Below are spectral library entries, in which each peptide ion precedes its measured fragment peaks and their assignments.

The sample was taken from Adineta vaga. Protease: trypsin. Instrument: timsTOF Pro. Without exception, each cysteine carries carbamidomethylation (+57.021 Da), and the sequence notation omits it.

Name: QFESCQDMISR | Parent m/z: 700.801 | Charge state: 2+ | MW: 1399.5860
"m/z","I(rel)","assignment"
"231.116","572",""
"248.141","262","a2+"
"259.108","243","b2-NH3+"
"276.124","201",""
"276.133","222","b2+"
"375.236","1086","y3+"
"377.187","182","a3+"
"387.171","382","b3-H2O+"
"388.150","649","b3-NH3+"
"405.178","572","b3+"
"437.679","184",""
"447.190","369","int(DMIS)"
"457.178","454",""
"463.183","232",""
"474.200","289","b4-H2O+"
"490.706","339",""
"491.159","186","int(SCQD)"
"492.217","240","b4+"
"506.277","1001","y4+"
"508.273","208",""
"521.150","234",""
"526.193","319",""
"602.189","217",""
"620.198","210",""
"621.303","1970","y5+"
"628.273","289",""
"652.235","184","b5+"
"661.249","341",""
"664.743","213",""
"670.255","402",""
"670.731","281",""
"675.276","199",""
"683.279","353",""
"683.779","524",""
"690.337","177",""
"691.821","286",""
"695.667","199",""
"732.333","531","y6-NH3+"
"749.365","2578","y6+"
"759.346","211",""
"762.285","192","b6-H2O+"
"801.284","226",""
"818.884","202",""
"819.902","253",""
"879.304","259",""
"892.377","301","y7-NH3+"
"909.387","2671","y7+"
"916.900","232",""
"978.410","231","y8-H2O+"
"996.423","3852","y8+"
"999.428","180",""
"1026.539","192",""
"1079.523","332",""
"1107.453","484","y9-H2O+"
"1125.464","2820","y9+"
"1272.534","202","y10+"
"1340.486","631",""
"1358.494","641",""
"1382.587","9999",""
"1383.505","984",""
"1399.669","394",""
"1400.597","2417","precursor+"
"2804.042","735",""
"5000.000","385",""
Posterior probability: 99%

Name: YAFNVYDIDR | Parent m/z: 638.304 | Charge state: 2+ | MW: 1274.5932
"m/z","I(rel)","assignment"
"219.116","263",""
"235.108","521","b2+"
"262.120","423","int(FN)"
"263.118","306",""
"314.173","509",""
"361.189","266","int(FNV)"
"403.232","1219","y3+"
"409.219","284",""
"451.196","664",""
"479.192","488","b4-NH3+"
"496.219","987","b4+"
"512.741","276","y8-NH3++"
"518.259","2101","y4+"
"538.260","386",""
"547.260","357",""
"550.267","1070",""
"560.299","356",""
"562.267","381",""
"567.294","565","a5+"
"585.245","572",""
"592.344","249",""
"595.287","973","b5+"
"598.758","987",""
"607.760","583",""
"608.798","303",""
"614.753","659",""
"621.300","1406",""
"664.286","326",""
"681.321","9999","y5+"
"692.310","343",""
"724.343","460",""
"734.335","421",""
"772.389","274",""
"780.391","4841","y6+"
"789.374","498",""
"813.413","456",""
"831.405","263",""
"831.437","5117",""
"890.491","486",""
"894.432","5766","y7+"
"906.405","275",""
"934.484","641",""
"941.408","252",""
"962.484","443",""
"977.508","270",""
"1024.489","398",""
"1041.499","4016","y8+"
"1052.468","301",""
"1112.536","1268","y9+"
"1151.480","388",""
"1177.572","322",""
"1230.520","827",""
"1239.528","385",""
"1258.566","671",""
"1275.553","1330",""
"1467.766","335",""
"1533.826","598",""
"1632.902","610",""
"1665.888","404",""
"1779.944","297",""
"2548.176","691",""
"3401.336","292",""
"4462.128","357",""
"5000.000","587",""
Posterior probability: 99%